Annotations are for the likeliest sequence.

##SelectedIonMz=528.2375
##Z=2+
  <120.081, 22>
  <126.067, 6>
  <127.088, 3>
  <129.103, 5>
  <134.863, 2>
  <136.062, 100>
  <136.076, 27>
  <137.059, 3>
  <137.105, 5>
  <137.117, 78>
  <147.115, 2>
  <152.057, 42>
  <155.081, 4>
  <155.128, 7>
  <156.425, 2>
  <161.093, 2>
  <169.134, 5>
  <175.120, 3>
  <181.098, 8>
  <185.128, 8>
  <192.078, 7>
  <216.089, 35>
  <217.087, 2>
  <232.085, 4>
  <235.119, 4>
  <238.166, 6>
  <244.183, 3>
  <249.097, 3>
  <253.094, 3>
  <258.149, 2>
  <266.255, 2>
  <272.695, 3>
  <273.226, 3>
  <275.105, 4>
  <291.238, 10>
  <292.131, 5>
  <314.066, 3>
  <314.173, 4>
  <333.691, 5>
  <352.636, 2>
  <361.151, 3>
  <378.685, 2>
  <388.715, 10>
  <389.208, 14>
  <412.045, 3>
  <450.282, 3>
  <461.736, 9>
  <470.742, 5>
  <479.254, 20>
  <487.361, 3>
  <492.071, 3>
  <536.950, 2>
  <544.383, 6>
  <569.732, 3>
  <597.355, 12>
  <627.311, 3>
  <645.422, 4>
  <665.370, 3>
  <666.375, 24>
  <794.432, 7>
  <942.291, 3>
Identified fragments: [(120.08, "imm(F)"), (136.08, "imm(Y)"), (185.13, "y1"), (275.11, "b2-17"), (292.13, "b2"), (314.17, "y2"), (333.69, "y5-98^2+"), (361.15, "b3-98"), (450.28, "y3"), (479.25, "p-98^2+"), (597.36, "y4"), (666.38, "y5-98"), (794.43, "y6-98")]
Match: YQS[+79.9663]FK[+8.0142]ER[+10.0083]
Certainty: near certain
Explained intensity: 25%

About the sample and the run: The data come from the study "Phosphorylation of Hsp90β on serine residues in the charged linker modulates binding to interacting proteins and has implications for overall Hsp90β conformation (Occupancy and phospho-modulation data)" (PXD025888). The sample is from Homo sapiens. Acquisition instrument: Orbitrap Fusion.